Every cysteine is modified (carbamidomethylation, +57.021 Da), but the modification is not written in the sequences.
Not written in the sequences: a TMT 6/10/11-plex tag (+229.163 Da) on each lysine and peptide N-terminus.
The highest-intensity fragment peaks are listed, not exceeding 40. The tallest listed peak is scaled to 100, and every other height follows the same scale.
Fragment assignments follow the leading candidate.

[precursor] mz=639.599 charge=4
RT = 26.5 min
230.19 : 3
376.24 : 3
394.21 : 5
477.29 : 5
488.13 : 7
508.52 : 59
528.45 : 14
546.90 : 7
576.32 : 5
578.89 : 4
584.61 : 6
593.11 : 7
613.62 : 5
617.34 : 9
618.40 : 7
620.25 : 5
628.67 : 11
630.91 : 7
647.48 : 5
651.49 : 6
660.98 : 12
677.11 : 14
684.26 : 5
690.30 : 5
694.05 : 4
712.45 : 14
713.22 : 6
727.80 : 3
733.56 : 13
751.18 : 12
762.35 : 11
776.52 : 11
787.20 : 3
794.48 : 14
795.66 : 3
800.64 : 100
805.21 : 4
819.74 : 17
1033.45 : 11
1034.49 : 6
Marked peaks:
376.24,y1
477.29,y2
576.32,y3
677.11,y8^2+
712.45,y9^2+
762.35,y10^2+
508.52,y10^3+
819.74,y11^2+
488.13,b2
617.34,b3
805.21,b5
1033.45,b7
630.91,b10^2+
800.64,b11-18^2+
Possible sequences:
1. EEETSIDVAGKPNEVTK with a sodium ion in place of a proton (+21.982 Da); the site is not settled (confidence 90%)

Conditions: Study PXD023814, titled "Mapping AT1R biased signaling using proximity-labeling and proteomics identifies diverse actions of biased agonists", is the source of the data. The sample was sourced from Homo sapiens. Recorded for this sample: material: cells (streptavidin-enriched proximity-labeled proteins); genotype: doxycycline-inducible AT1R-APEX overexpression; extract: biotin-streptavidin enrichment; method: TMT multiplexed labeling, Orbitrap. The protease here was trypsin. Fragmentation technique: CID. Fragment m/z values are accurate only to about 0.5.